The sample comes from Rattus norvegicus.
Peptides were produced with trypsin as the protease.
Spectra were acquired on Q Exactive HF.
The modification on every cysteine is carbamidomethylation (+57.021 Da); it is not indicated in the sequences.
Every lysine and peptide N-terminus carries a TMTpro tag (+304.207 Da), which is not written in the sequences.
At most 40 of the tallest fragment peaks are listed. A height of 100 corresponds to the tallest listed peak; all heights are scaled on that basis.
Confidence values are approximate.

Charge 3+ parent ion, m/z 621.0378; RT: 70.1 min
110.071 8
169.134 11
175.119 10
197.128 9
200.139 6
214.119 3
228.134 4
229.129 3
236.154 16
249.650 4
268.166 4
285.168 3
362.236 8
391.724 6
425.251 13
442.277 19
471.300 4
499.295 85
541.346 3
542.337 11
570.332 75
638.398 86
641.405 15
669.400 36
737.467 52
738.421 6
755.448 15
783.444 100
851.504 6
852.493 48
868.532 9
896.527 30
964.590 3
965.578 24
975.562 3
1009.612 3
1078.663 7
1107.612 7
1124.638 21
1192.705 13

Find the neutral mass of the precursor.
The expression (m/z − 1.00728) × 3 evaluates to 1860.092 Da.

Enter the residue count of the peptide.
Residue count: 15.

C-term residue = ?
R, that is, arginine.

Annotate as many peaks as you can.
[(175.12, "y1"), (442.28, "y4"), (541.35, "y5"), (638.40, "y6"), (737.47, "y7"), (852.49, "y8"), (965.58, "y9"), (1078.66, "y10"), (1192.71, "y11"), (362.24, "b1"), (499.30, "b2"), (570.33, "b3"), (669.40, "b4"), (783.44, "b5"), (896.53, "b6"), (1009.61, "b7"), (1124.64, "b8"), (229.13, "y2-NH3"), (425.25, "y4-NH3"), (1107.61, "b8-NH3"), (471.30, "a2"), (542.34, "a3"), (641.41, "a4"), (755.45, "a5"), (868.53, "a6"), (169.13, "VP-CO internal"), (197.13, "VP internal"), (200.14, "NL-CO internal"), (214.12, "VN internal"), (228.13, "NL internal"), (268.17, "PVA internal"), (110.07, "imm. H")]

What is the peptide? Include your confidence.
GHAVNLLDVPVPVAR
Chance of being right: 99%

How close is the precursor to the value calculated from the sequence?
The calculated m/z comes out at 621.0375, for an error of +0.5 ppm.